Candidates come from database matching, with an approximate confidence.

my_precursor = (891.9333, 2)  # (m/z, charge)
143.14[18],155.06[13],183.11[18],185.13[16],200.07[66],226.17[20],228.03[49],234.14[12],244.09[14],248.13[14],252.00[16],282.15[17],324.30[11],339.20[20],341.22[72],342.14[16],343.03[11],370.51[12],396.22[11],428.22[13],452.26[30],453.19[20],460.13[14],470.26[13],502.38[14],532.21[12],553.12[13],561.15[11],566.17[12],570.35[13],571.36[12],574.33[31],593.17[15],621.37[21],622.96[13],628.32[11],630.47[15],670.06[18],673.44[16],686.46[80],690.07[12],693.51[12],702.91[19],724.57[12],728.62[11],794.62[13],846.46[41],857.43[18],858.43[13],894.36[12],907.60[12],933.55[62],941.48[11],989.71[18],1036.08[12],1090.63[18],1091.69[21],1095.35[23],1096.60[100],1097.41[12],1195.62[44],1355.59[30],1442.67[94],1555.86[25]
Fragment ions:
| m/z | ion |
|---|---|
| 155.06 | y1 |
| 226.17 | y2 |
| 339.20 | y3 |
| 502.38 | y4 |
| 686.46 | y6 |
| 846.46 | y7 |
| 933.55 | y8 |
| 1096.60 | y9 |
| 1195.62 | y10 |
| 1355.59 | y11 |
| 1442.67 | y12 |
| 1555.86 | y13 |
| 228.03 | b2 |
| 341.22 | b3 |
| 428.22 | b4 |
| 324.30 | b3-17 |
| 570.35 | b5-18 |
| 200.07 | a2 |
Sequences that fit: {"NLLSC(+57.02)VYSC(+57.02)PSYIAK(+8.01)": "99%"}
PTMs: carbamidomethylation on C5, carbamidomethylation on C9 and a heavy SILAC label on K15
Error: -2.9 ppm
Matched intensity: 52%
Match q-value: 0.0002
Residues whose order the peaks leave open: N1-L2, P10-S11

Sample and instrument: Taxon: Homo sapiens. Experimental condition: strain: HEK293 Flp-In T-REx; material: whole cell lysate; medium: SILAC DMEM high glucose with 10% dialyzed FBS; time: 72 h after siRNA transfection; silac mix: TRABD siRNA versus non-targeting siRNA. The digesting enzyme was trypsin. Instrument used: Orbitrap Ascend. Fragmentation used: HCD. Fragment m/z values are accurate only to about 0.5.